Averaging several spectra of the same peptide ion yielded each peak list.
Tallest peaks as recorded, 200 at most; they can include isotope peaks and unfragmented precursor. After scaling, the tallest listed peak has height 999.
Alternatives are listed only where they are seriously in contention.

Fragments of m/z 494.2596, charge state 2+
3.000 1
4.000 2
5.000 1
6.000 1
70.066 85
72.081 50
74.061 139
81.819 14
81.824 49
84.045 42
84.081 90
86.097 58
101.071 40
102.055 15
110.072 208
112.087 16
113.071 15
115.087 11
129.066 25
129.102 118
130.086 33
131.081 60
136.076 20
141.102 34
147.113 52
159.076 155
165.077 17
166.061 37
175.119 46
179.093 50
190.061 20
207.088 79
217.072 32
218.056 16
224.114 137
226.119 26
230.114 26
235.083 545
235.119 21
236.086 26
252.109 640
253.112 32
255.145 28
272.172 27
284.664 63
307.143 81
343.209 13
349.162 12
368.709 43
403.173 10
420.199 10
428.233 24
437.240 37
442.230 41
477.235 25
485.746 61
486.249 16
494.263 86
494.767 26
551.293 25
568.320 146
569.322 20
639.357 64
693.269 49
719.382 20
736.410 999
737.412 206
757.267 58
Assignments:
175.119 → y1
272.172 → y2
343.209 → y3
568.320 → y5
284.664 → y5^2+
639.357 → y6
736.410 → y7
368.709 → y7^2+
437.240 → y8^2+
252.109 → b2
349.162 → b3
420.199 → b4
255.145 → y2-NH3
551.293 → y5-NH3
719.382 → y7-NH3
235.083 → b2-NH3
403.173 → b4-NH3
224.114 → a2
485.746 → precursor-NH3^2+
494.263 → precursor^2+
226.119 → internal-PQ
235.119 → internal-HP
70.066 → imm(P)
84.045 → imm(Q-NH3)
101.071 → imm(Q)
110.072 → imm(H)
112.087 → imm(R-NH3)
236.086 → b2-NH3 iso1
253.112 → b2 iso1
486.249 → precursor-NH3^2+ iso1
494.767 → precursor^2+ iso1
569.322 → y5 iso1
737.412 → y7 iso1
First choice: NHPAPQAPR, 0.99
Chemical formula: C42H66N16O12
Share of listed intensity explained: 72%
Protein: Endo-type membrane-bound lytic murein transglycosylase A (emtA, P0C960)
Location: 183-191
Order not shown by the fragments: P5-Q6

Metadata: The sample was taken from Escherichia coli. MS2 fragmentation method: HCD.